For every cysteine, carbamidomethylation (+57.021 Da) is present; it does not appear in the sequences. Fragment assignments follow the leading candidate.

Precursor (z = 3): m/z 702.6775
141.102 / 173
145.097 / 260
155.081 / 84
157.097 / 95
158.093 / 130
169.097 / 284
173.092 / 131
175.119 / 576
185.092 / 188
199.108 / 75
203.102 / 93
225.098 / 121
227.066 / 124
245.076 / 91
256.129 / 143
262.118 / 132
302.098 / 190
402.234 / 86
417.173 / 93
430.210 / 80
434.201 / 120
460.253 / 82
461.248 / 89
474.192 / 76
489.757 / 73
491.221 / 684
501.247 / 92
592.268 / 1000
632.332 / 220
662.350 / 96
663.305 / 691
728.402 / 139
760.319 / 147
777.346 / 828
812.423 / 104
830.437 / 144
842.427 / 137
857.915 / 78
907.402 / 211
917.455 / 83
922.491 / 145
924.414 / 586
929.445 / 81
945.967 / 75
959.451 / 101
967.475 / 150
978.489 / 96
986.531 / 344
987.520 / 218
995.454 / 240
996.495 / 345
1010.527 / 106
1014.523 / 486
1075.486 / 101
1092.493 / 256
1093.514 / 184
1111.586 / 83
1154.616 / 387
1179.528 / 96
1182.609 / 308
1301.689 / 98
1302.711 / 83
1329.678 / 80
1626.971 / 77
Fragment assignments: 175.119 = y1 +R | 434.201 = y4 +SGD | 491.221 = y5 +G | 592.268 = y6 +T | 663.305 = y7 +A | 777.346 = y8 +N | 924.414 = y9 +F | 995.454 = y10 +A | 1092.493 = y11 +P | 1179.528 = y12 +S | 967.475 = y19++ | 173.092 = b2 +AT | 632.332 = b6 | 830.437 = b8 +PT | 1014.523 = b10 +PS | 1111.586 = b11 +P | 1182.609 = b12 +A | 1329.678 = b13 +F | 158.093 = y1-NH3 | 417.173 = y4-NH3 | 474.192 = y5-NH3 | 760.319 = y8-NH3 | 907.402 = y9-NH3 | 1075.486 = y11-NH3 | 857.915 = y17-NH3++ | 155.081 = b2-H2O | 256.129 = b3-H2O | 812.423 = b8-H2O | 145.097 = a2 | 986.531 = a10 | 1154.616 = a12 | 1301.689 = a13 | 141.102 = int PA-CO | 157.097 = int PS-CO | 169.097 = int PA | 185.092 = int PS | 199.108 = int PT | 203.102 = int TT | 262.118 = int FN | 430.210 = int PAFN | 460.253 = int TTTR | 501.247 = int PAFNA
Proposed sequence: ATTTTRPTPSPAFNATGSGDR
Assignment confidence: 99%
Modified residues: none
Formula: C87H140N28O33
Mass error: -1.5 ppm
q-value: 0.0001
From protein: Acetolactate synthase (MMYC01_209728, A0A175VPN9)
Position in protein: 53-73
Protein's organism: Madurella mycetomatis
Precursor neutral mass: 2105.011 Da
Order not fixed by the main ion series: A1-T2, T3-R6, P7-T8, S18-D20

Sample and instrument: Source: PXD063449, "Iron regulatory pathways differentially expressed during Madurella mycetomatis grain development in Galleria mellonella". Organism of origin: Madurella mycetomatis. Sample details: strain: MM55; material: mycelia; treatment: iron limitation; time: 7 days; medium: iron-deplete yeast nitrogen base with glucose and glutamine, pH 6.5; extract: SDS lysate, FASP tryptic digest. The digestion used trypsin. The fragmentation method was HCD, and the measurements were made on Q Exactive.